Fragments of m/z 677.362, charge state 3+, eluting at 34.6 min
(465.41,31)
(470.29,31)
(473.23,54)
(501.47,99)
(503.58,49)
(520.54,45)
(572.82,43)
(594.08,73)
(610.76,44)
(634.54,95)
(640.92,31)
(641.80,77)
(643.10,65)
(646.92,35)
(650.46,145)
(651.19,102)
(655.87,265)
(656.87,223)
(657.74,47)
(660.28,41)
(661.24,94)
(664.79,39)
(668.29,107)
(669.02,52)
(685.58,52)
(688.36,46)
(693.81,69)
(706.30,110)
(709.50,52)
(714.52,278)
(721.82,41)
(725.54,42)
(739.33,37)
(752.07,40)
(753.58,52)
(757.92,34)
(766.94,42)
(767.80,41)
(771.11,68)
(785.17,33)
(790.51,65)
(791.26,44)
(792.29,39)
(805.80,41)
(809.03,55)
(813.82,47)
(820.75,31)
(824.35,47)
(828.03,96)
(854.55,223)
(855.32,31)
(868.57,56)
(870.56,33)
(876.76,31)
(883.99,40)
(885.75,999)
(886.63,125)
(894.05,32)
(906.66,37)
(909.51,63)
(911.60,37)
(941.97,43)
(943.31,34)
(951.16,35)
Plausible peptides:
1. FIDNIQIFTHLANVADAK - 0.99
Modified residues: none; Cleavages seen: 5 of 17; Precursor neutral mass: 2029.064 Da
Peak annotations:
y12++	650.46
y7	688.36
y13++	714.52
y15++	828.03
y16++	885.75

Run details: Derived from Eubacterium limosum. Proteins were proteolysed with trypsin. Tandem mass spectra were obtained on Orbitrap Fusion. Fragment m/z values are accurate only to about 0.5.